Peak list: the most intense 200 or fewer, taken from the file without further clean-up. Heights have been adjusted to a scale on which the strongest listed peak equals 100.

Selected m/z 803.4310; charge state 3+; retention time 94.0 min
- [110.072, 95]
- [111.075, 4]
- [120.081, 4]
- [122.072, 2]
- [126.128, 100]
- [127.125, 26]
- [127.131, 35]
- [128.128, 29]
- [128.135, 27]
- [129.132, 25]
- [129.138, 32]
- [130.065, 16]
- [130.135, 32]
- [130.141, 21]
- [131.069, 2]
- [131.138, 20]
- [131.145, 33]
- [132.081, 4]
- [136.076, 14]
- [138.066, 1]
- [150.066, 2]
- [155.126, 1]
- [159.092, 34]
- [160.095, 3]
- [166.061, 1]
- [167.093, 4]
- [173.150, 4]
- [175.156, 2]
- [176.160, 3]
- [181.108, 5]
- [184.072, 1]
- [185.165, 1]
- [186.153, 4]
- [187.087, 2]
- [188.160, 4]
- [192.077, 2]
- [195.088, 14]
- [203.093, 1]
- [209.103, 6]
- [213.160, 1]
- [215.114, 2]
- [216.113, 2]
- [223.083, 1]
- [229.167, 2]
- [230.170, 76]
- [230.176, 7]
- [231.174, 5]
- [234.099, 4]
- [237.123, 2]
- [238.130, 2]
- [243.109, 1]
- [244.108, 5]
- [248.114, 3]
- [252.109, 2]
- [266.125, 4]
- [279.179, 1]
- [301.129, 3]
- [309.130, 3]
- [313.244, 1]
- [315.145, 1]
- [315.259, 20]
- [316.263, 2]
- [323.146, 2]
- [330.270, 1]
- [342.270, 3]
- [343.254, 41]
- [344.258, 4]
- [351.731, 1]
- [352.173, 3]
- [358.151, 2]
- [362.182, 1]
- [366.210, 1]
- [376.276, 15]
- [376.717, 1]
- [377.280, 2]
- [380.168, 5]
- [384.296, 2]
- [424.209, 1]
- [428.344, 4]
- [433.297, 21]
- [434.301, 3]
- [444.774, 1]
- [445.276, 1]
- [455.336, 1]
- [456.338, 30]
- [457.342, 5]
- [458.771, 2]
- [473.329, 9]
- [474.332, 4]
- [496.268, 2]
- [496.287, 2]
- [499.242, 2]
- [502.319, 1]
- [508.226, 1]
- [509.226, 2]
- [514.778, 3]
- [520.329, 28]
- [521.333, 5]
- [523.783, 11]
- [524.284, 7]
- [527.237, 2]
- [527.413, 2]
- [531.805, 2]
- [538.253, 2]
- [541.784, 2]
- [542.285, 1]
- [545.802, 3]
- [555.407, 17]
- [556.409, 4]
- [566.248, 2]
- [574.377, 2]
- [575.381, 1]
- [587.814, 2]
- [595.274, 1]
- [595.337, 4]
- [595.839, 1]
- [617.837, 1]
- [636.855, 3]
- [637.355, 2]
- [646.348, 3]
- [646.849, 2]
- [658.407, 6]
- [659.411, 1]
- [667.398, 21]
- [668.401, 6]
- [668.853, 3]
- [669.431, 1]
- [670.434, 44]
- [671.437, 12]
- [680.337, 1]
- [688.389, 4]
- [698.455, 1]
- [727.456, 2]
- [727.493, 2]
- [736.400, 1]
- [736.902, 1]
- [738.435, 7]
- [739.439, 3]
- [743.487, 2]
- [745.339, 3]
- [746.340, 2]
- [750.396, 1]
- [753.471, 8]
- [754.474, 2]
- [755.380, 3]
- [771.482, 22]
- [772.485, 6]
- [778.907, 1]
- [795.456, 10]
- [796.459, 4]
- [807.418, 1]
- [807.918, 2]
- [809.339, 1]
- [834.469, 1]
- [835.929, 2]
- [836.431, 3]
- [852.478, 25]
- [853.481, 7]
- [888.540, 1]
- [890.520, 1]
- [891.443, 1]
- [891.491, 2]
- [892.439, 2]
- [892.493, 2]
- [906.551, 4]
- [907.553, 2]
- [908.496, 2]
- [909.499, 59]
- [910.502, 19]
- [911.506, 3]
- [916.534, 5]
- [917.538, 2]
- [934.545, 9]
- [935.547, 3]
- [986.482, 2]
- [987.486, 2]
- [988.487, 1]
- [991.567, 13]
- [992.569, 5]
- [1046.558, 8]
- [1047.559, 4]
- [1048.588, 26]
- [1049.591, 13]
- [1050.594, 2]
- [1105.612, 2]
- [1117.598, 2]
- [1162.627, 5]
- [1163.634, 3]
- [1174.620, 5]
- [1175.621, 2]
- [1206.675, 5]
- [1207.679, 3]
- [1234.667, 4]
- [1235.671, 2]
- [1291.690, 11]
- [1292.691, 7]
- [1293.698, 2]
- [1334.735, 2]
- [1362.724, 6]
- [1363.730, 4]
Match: [TMT6plex]-IIVDTYGGWGAHGGGAFSGK[TMT6plex]
Reliability: 99%
Other possibilities: -
Modifications: a TMT 6/10/11-plex tag on the N-terminus and a TMT 6/10/11-plex tag on K20
Molecular formula: C105[13C]8H168N26[15N]2O30
Calculated monoisotopic mass: 2407.2690 Da
Bonds covered: 19 of 19
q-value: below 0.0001
Observed mass: 2407.271 Da
Annotation: 110.07 is immonium H, 111.08 is immonium H isotope, 120.08 is immonium F, 126.13 is tag reporter, 127.13 is tag reporter, 127.13 is tag reporter, 128.13 is tag reporter, 128.14 is tag reporter, 129.13 is tag reporter, 129.14 is tag reporter, 130.14 is tag reporter, 130.14 is tag reporter, 131.14 is tag reporter, 131.15 is tag reporter, 136.08 is immonium Y, 159.09 is immonium W, 160.10 is immonium W isotope, 167.09 is internal HG-CO, 181.11 is internal AH-CO, 185.17 is internal IV-CO, 195.09 is internal HG, 209.10 is internal AH, 213.16 is internal IV, 216.11 is internal GW-CO, 230.17 is intact tag, 231.17 is intact tag isotope, 243.11 is internal GGGA, 244.11 is internal GW, 252.11 is internal HGG, 266.13 is internal GAH, 301.13 is internal GGW, 309.13 is internal HGGG, 315.15 is internal WGA, 315.26 is a1, 316.26 is a1 isotope, 323.15 is internal GAHG, 343.25 is b1, 344.26 is b1 isotope, 358.15 is internal GGWG, 376.28 is y1, 377.28 is y1 isotope, 428.34 is a2, 433.30 is y2, 434.30 is y2 isotope, 456.34 is b2, 457.34 is b2 isotope, 502.32 is y3-H2O, 514.78 is y9-H2O++, 520.33 is y3, 521.33 is y3 isotope, 523.78 is y9++, 524.28 is y9++ isotope, 527.41 is a3, 555.41 is b3, 556.41 is b3 isotope, 587.81 is y11++, 667.40 is y4, 668.40 is y4 isotope, 670.43 is b4, 671.44 is b4 isotope, 738.44 is y5, 739.44 is y5 isotope, 743.49 is a5, 750.40 is b12++, 753.47 is b5-H2O, 754.47 is b5-H2O isotope, 771.48 is b5, 772.49 is b5 isotope, 778.91 is b13++, 795.46 is y6, 796.46 is y6 isotope, 807.42 is b14++, 807.92 is b14++ isotope, 834.47 is y7-H2O, 835.93 is b15++, 836.43 is b15++ isotope, 852.48 is y7, 853.48 is y7 isotope, 891.49 is y8-H2O, 892.49 is y8-H2O isotope, 906.55 is a6, 907.55 is a6 isotope, 909.50 is y8, 910.50 is y8 isotope, 911.51 is y8 2nd isotope, 916.53 is b6-H2O, 917.54 is b6-H2O isotope, 934.55 is b6, 935.55 is b6 isotope, 991.57 is b7, 992.57 is b7 isotope, 1046.56 is y9, 1047.56 is y9 isotope, 1048.59 is b8, 1049.59 is b8 isotope, 1050.59 is b8 2nd isotope, 1117.60 is y10, 1174.62 is y11, 1175.62 is y11 isotope, 1206.68 is a9, 1207.68 is a9 isotope, 1234.67 is b9, 1235.67 is b9 isotope, 1291.69 is b10, 1292.69 is b10 isotope, 1293.70 is b10 2nd isotope, 1334.74 is a11, 1362.72 is b11, 1363.73 is b11 isotope

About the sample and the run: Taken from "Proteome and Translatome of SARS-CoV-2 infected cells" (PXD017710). Organism of origin: Homo sapiens. Sample conditions: run type: fraction series; material: cells; fraction: 7. Cleavage enzyme: trypsin. The measurements used Q Exactive HF as the mass spectrometer and HCD for fragmentation.